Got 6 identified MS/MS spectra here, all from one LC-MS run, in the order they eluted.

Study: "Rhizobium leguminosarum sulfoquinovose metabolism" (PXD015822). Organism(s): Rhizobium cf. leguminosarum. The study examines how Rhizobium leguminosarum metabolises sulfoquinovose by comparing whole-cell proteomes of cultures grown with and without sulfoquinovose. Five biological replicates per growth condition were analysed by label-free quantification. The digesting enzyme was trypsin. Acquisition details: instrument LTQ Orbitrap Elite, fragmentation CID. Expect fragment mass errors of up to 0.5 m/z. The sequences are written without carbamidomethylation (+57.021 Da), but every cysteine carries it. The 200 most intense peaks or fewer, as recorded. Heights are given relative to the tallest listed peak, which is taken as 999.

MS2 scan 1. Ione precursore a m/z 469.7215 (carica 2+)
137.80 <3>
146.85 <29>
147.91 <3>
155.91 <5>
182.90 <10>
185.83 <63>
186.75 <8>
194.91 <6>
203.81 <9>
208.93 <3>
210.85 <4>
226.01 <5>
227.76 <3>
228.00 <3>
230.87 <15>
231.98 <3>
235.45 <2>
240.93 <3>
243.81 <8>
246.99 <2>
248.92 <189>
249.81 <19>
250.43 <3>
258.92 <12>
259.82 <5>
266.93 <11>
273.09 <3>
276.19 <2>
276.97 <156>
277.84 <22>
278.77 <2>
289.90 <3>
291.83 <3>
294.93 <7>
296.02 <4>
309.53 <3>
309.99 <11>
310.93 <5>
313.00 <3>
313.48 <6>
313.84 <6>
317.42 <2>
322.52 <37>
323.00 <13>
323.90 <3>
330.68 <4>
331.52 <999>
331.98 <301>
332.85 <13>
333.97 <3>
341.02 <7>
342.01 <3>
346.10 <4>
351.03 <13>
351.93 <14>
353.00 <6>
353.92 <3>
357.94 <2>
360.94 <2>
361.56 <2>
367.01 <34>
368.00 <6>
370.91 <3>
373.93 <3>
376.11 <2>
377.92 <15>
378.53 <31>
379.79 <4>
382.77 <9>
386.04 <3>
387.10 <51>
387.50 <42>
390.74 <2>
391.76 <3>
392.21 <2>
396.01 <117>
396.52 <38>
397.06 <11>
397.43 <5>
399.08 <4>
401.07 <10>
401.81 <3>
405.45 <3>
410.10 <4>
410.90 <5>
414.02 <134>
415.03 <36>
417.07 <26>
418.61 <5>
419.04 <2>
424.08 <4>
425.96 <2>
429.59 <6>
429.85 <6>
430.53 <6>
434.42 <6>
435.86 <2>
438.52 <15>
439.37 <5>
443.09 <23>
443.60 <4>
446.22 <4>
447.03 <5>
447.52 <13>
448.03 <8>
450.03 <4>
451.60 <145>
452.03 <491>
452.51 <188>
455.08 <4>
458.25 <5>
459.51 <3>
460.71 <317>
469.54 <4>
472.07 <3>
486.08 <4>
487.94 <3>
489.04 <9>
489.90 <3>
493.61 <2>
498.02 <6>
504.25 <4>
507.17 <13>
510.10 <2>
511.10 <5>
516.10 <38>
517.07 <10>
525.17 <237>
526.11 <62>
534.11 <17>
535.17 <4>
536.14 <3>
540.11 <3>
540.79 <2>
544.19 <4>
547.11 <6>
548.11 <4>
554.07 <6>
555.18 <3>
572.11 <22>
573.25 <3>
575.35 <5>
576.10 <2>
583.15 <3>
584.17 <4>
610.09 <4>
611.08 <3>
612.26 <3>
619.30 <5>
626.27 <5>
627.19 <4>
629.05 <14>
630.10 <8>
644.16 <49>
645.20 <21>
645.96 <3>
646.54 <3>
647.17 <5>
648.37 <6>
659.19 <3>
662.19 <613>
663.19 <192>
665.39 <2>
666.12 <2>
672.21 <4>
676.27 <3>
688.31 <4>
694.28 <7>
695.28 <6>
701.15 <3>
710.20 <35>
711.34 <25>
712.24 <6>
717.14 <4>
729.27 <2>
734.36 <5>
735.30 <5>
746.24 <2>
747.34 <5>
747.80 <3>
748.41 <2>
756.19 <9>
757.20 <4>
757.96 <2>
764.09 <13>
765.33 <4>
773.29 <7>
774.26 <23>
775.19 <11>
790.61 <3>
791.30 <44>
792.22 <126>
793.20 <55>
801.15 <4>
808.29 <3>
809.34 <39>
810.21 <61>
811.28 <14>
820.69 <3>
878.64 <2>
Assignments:
a2: 248.92
b2: 276.97
y6(2+): 331.52
y3: 367.01
y3 isotope: 368.00
b3-H2O: 396.01
b3: 414.02
b3 isotope: 415.03
a4: 443.09
prec-H2O(2+): 460.71
y5: 525.17
y5 isotope: 526.11
b5: 572.11
b5 isotope: 573.25
y6-H2O: 644.16
y6: 662.19
y6 isotope: 663.19
y7: 791.30
b7: 792.22
b7 isotope: 793.20
Assignment: FEHGTGYK
Reliability: 0.99
Share of listed intensity explained: 57%
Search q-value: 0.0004
Residues whose order the peaks leave open: G4-T5, G6-Y7

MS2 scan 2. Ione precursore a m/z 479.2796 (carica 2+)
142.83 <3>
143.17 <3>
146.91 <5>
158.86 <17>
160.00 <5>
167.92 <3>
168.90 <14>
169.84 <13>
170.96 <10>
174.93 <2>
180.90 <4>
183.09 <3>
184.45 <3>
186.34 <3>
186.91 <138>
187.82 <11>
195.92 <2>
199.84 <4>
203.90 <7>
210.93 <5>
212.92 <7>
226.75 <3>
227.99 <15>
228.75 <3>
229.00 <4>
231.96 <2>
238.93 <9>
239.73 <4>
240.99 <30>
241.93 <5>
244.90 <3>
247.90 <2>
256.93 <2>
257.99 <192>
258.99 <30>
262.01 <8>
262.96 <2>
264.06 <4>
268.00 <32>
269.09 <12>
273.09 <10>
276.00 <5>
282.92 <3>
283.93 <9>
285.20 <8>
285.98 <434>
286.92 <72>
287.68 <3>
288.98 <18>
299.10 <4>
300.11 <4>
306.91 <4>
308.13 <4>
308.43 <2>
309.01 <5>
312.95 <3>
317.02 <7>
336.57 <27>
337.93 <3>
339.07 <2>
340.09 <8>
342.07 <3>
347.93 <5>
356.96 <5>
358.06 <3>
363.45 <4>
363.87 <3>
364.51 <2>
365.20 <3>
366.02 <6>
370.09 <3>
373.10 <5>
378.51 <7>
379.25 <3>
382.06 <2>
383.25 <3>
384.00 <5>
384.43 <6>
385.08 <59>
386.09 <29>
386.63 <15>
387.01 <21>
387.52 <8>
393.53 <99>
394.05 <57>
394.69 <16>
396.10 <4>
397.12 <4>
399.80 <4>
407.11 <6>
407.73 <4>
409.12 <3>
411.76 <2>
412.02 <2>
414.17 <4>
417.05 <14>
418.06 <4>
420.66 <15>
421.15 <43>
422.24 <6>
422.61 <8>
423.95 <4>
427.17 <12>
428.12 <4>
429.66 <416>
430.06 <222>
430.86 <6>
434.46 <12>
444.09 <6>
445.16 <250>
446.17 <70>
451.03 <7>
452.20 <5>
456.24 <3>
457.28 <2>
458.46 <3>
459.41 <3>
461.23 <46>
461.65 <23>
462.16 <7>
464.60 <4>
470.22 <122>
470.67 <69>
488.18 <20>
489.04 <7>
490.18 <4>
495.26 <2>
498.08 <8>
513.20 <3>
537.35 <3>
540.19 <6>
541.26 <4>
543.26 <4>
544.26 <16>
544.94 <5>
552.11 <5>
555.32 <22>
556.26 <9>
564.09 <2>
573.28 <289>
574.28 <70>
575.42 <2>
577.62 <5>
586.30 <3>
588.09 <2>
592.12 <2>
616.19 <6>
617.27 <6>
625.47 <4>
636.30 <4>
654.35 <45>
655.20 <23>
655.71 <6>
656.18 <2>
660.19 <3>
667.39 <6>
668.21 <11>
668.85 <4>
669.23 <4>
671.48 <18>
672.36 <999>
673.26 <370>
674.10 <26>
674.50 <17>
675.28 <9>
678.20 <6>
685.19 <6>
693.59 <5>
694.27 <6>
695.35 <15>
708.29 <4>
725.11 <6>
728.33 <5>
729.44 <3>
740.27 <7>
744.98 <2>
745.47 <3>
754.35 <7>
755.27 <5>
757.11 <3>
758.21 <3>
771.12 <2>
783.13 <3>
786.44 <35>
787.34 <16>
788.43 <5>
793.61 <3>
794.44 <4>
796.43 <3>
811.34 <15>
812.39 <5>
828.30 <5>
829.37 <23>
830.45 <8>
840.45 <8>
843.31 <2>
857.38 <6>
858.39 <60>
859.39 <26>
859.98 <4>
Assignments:
y2-NH3: 186.91
a2: 257.99
b2-H2O: 268.00
b2: 285.98
y7(2+): 336.57
b3: 385.08
y8(2+): 429.66
y5: 445.16
y5 isotope: 446.17
prec-H2O(2+): 470.22
y6-H2O: 555.32
y6-H2O isotope: 556.26
y6: 573.28
y6 isotope: 574.28
y7-H2O: 654.35
y7-H2O isotope: 655.20
y7: 672.36
y7 isotope: 673.26
y8: 858.39
y8 isotope: 859.39
Assignment: VWVKPGSGK
Reliability: 0.98
Share of listed intensity explained: 67%
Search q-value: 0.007
Residues whose order the peaks leave open: P5-K9

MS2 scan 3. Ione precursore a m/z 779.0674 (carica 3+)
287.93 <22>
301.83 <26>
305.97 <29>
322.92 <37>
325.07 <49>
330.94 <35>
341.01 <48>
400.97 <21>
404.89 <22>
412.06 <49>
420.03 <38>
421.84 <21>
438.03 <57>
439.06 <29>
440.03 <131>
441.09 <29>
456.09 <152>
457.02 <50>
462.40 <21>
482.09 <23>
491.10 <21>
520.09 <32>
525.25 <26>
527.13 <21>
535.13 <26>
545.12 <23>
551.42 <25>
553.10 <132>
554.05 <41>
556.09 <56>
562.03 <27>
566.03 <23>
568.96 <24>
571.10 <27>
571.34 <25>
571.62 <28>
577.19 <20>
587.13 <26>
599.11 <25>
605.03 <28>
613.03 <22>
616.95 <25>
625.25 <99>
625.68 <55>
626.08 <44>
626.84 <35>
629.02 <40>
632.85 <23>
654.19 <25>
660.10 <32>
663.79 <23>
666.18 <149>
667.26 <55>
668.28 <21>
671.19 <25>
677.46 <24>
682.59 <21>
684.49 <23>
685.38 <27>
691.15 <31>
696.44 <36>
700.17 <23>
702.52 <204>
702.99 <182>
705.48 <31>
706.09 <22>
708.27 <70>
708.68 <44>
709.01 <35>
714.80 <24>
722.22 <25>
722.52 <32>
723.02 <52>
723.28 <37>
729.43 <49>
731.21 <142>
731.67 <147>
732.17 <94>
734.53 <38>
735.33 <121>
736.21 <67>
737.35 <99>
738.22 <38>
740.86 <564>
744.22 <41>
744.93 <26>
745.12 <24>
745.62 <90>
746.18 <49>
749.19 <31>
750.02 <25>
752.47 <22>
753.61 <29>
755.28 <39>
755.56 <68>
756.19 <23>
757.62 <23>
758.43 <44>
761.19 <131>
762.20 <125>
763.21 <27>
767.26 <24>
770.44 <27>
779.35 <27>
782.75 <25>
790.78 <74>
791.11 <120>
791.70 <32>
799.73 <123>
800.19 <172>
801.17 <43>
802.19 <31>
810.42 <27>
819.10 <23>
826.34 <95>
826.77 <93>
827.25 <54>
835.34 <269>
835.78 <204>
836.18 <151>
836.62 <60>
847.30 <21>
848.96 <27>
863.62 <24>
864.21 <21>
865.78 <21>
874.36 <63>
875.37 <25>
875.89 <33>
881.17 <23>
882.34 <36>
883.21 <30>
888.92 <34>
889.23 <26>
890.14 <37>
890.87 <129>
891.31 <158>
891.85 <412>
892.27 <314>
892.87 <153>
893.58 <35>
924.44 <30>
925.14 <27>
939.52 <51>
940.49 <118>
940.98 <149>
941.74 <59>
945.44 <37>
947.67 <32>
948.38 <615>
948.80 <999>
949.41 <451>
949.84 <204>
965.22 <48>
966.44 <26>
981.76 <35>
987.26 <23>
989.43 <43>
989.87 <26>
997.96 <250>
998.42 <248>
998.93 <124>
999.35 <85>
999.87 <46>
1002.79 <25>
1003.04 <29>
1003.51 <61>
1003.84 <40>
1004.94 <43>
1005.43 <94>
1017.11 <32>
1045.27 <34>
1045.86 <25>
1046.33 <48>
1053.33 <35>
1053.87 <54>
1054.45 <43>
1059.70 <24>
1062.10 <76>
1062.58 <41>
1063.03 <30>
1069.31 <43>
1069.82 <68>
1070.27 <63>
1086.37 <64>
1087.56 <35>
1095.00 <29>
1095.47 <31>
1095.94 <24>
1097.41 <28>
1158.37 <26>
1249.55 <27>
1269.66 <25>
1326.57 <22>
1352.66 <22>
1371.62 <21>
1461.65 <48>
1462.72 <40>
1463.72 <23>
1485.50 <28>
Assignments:
b3: 341.01
b4: 440.03
b4 isotope: 441.09
b5: 553.10
b5 isotope: 554.05
y11(2+): 625.25
b6: 666.18
b6 isotope: 667.26
y13(2+): 731.67
b7: 737.35
b7 isotope: 738.22
y20(3+): 740.86
y14(2+): 800.19
y15-H2O(2+): 826.34
y15(2+): 835.34
b8: 874.36
b8 isotope: 875.37
y16(2+): 891.85
y17(2+): 948.80
y18(2+): 997.96
y11: 1249.55
y13: 1461.65
y13 isotope: 1462.72
b14: 1485.50
Assignment: DPQVLIAHPDNGIDKFEDLAK
Reliability: 0.99
Share of listed intensity explained: 29%
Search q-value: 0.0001
From protein: ABC transporter substrate-binding protein (HLI17_14695, A0A7Y2R5B9)
Residues whose order the peaks leave open: P2-Q3, P9-D10, N11-D14, K15-K21

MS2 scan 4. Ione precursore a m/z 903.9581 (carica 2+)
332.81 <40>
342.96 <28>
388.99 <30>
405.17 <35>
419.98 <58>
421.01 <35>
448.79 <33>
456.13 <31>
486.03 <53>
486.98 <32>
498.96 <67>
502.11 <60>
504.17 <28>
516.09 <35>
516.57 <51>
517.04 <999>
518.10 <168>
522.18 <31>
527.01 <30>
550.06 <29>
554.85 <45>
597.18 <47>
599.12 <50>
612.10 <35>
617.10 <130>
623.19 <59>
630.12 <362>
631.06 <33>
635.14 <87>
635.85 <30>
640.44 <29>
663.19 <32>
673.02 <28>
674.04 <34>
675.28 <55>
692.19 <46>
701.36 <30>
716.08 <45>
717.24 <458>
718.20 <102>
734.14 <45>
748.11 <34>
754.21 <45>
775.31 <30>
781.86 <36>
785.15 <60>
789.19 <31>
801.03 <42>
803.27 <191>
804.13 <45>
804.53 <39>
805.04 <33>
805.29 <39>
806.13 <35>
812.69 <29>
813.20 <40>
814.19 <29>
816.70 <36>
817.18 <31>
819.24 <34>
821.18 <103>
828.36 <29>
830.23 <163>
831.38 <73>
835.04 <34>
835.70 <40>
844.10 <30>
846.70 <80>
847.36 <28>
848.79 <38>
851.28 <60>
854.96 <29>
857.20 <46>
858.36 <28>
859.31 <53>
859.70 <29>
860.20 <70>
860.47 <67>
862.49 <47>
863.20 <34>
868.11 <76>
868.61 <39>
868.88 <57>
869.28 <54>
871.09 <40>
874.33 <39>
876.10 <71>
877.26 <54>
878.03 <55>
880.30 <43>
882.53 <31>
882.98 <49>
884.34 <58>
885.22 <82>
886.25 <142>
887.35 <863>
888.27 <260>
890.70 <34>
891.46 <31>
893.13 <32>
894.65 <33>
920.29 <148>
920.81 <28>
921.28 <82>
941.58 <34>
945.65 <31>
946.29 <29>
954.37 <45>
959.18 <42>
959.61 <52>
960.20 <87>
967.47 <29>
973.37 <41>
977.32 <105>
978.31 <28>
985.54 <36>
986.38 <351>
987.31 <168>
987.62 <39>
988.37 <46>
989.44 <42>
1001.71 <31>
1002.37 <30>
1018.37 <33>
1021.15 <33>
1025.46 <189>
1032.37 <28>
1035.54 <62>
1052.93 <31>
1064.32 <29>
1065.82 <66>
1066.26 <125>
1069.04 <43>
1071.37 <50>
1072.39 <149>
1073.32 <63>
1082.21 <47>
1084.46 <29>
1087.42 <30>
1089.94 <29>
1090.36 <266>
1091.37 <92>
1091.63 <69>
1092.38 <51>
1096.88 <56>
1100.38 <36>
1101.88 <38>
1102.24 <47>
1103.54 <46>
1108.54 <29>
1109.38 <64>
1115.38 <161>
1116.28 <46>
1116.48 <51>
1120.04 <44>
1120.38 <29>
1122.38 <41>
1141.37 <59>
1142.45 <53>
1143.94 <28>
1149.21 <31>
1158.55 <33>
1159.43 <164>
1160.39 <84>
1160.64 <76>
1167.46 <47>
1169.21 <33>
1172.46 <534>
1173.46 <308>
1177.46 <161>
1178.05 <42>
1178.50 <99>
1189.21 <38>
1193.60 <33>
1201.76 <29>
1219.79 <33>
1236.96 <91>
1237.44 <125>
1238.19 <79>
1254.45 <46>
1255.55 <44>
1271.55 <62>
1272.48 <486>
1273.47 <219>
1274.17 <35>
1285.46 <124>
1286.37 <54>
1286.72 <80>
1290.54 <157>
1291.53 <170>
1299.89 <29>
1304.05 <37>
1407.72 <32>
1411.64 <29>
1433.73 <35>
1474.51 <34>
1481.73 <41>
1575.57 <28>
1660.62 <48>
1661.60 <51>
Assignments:
y4: 419.98
y5: 517.04
y5 isotope: 518.10
b6-H2O: 617.10
y6: 630.12
y6 isotope: 631.06
b6: 635.14
b7: 692.19
y7: 717.24
y7 isotope: 718.20
b8-H2O: 803.27
b8-H2O isotope: 804.13
b8: 821.18
y8: 830.23
y8 isotope: 831.38
y9: 887.35
y9 isotope: 888.27
b9: 920.29
b10: 977.32
b10 isotope: 978.31
y10: 986.38
y10 isotope: 987.31
b11-H2O: 1072.39
b11-H2O isotope: 1073.32
b11: 1090.36
b11 isotope: 1091.37
y11: 1115.38
y11 isotope: 1116.28
b12-H2O: 1159.43
b12-H2O isotope: 1160.39
y12: 1172.46
y12 isotope: 1173.46
b12: 1177.46
b13-H2O: 1272.48
b13-H2O isotope: 1273.47
y13: 1285.46
y13 isotope: 1286.37
b13: 1290.54
b15: 1474.51
b17: 1660.62
b17 isotope: 1661.60
Assignment: TADSFLGEVGLSIPSGEK
Reliability: 0.99
Share of listed intensity explained: 53%
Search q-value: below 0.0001
From protein: M20/M25/M40 family metallo-hydrolase (HLI17_27990, A0A7Y2RA57)
Residues whose order the peaks leave open: T1-F5, G16-E17

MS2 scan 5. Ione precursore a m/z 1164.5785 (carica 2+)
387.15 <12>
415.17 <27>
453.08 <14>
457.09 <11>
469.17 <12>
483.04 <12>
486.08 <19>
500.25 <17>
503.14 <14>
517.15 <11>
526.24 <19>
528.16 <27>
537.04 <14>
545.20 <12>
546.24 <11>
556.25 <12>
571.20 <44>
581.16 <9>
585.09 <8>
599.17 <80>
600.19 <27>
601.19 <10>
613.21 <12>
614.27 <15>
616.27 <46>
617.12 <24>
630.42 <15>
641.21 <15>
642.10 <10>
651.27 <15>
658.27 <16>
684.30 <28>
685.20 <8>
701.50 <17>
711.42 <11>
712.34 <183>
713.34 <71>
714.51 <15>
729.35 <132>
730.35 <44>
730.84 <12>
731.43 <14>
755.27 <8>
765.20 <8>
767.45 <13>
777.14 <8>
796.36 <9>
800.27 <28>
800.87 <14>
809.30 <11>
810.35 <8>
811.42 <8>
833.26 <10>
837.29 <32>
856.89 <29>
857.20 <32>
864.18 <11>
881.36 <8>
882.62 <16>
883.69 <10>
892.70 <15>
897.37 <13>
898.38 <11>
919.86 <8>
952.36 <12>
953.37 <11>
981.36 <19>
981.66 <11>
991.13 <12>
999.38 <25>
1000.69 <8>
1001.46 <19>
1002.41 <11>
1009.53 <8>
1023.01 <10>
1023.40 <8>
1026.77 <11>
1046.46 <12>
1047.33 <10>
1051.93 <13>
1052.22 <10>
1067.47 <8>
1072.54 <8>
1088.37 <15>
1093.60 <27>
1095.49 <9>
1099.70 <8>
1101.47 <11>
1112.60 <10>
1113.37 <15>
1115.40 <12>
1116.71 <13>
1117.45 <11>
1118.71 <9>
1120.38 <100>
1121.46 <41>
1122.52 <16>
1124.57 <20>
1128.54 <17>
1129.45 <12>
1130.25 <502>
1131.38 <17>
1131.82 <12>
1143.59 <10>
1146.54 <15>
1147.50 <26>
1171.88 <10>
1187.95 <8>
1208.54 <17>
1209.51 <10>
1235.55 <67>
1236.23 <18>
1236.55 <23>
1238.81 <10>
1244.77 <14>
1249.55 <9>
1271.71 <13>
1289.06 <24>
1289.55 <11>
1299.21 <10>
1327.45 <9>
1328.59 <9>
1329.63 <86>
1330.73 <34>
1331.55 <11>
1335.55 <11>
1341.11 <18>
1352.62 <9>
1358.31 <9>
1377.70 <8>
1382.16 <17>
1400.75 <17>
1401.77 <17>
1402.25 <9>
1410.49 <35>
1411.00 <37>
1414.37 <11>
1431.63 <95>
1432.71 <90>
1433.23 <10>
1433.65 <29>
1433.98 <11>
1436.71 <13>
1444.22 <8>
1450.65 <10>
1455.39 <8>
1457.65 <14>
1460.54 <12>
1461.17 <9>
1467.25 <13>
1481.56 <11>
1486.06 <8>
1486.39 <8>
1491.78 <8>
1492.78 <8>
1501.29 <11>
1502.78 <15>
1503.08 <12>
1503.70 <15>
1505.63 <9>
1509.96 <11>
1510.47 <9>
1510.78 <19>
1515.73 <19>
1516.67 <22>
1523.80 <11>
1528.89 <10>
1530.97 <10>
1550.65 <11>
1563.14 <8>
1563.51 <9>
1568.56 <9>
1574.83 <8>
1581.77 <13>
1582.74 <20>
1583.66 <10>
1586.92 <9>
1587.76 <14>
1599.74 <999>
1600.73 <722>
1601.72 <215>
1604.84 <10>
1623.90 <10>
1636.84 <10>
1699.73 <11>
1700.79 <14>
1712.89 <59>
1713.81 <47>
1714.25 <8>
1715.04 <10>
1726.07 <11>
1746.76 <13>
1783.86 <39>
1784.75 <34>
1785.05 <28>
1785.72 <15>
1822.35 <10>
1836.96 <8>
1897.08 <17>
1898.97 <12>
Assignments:
b4-NH3: 415.17
b5-NH3: 528.16
b6-NH3: 599.17
b6-NH3 isotope: 600.19
b6: 616.27
b6 isotope: 617.12
b7-NH3: 712.34
b7-NH3 isotope: 713.34
b7: 729.35
b7 isotope: 730.35
y15(2+): 800.27
y7: 837.29
y16(2+): 857.20
b11: 1093.60
y10: 1120.38
y10 isotope: 1121.46
y11: 1235.55
y13: 1431.63
y13 isotope: 1432.71
y15: 1599.74
y15 isotope: 1600.73
y16: 1712.89
y16 isotope: 1713.81
y17: 1783.86
y17 isotope: 1784.75
Assignment: ANVFIAIPAPVDPADADNQSFR
Reliability: 0.99
Share of listed intensity explained: 50%
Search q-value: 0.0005
From protein: YqiJ family protein (HLI17_29110, A0A7Y2RA92)
Residues whose order the peaks leave open: A1-I5, P8-A9, P10-V11, P13-D15, A16-R22

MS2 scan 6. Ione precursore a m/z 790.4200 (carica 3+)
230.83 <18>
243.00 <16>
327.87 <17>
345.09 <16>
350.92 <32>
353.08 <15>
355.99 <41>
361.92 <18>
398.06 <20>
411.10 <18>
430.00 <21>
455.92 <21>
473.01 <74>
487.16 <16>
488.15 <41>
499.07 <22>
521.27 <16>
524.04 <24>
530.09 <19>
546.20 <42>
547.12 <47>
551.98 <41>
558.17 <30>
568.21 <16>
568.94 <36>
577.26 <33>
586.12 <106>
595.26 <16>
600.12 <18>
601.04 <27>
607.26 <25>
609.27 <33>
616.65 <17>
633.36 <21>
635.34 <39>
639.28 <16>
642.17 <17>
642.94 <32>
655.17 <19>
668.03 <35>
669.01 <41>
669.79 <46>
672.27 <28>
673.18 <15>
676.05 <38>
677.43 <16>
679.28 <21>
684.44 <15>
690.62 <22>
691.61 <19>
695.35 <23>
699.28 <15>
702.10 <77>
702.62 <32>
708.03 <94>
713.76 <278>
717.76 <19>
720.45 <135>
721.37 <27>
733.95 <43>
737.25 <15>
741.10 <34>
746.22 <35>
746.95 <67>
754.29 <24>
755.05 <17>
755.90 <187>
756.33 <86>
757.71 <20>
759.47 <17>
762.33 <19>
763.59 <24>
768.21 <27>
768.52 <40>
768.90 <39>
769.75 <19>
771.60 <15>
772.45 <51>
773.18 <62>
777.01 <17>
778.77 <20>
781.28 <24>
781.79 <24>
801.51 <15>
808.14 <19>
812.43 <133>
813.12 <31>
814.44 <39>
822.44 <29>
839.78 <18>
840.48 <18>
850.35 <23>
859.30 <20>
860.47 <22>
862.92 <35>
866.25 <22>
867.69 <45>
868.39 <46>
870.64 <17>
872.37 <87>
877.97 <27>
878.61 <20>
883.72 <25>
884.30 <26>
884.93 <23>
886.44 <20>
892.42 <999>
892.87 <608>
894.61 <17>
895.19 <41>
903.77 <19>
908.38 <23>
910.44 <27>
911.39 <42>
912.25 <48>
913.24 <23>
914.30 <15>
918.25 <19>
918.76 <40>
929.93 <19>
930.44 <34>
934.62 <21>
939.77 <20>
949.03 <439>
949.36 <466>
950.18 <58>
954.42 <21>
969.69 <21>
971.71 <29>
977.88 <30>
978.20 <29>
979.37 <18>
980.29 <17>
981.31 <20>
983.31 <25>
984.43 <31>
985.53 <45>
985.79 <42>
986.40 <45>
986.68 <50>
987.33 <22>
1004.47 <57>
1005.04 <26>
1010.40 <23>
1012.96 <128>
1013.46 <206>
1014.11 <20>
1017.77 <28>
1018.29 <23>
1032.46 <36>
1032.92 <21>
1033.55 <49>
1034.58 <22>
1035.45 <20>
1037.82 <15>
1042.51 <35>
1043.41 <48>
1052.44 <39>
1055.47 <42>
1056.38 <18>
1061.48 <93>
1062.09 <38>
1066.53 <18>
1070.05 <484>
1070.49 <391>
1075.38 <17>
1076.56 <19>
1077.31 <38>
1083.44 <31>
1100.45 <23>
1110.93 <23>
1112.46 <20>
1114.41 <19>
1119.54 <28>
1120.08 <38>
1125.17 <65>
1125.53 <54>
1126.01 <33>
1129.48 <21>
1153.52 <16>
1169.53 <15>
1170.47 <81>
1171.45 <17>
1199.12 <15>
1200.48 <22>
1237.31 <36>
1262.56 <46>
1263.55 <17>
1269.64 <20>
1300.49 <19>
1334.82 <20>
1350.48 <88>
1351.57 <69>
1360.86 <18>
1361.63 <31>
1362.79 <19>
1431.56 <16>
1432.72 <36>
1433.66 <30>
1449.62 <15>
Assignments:
b4: 473.01
y4: 488.15
b5: 586.12
y6: 672.27
y6 isotope: 673.18
y20-H2O(3+) or y20-NH3(3+): 708.03
y20(3+): 713.76
y14(2+): 720.45
b6: 746.22
y15(2+): 755.90
y16(2+): 812.43
y8: 872.37
y17(2+): 892.42
b8: 930.44
y18(2+): 949.36
y9: 985.53
y19(2+): 1013.46
y10: 1042.51
y20-NH3(2+) or y20-H2O(2+): 1061.48
y20(2+): 1070.05
b10: 1100.45
y11: 1170.47
y11 isotope: 1171.45
y12: 1269.64
Assignment: MVNQICIAGLVQGLAEALHFGK
Reliability: 0.99
Share of listed intensity explained: 37%
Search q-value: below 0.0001
Residues whose order the peaks leave open: M1-V2, G9-L10, A15-E16, A17-L18, H19-K22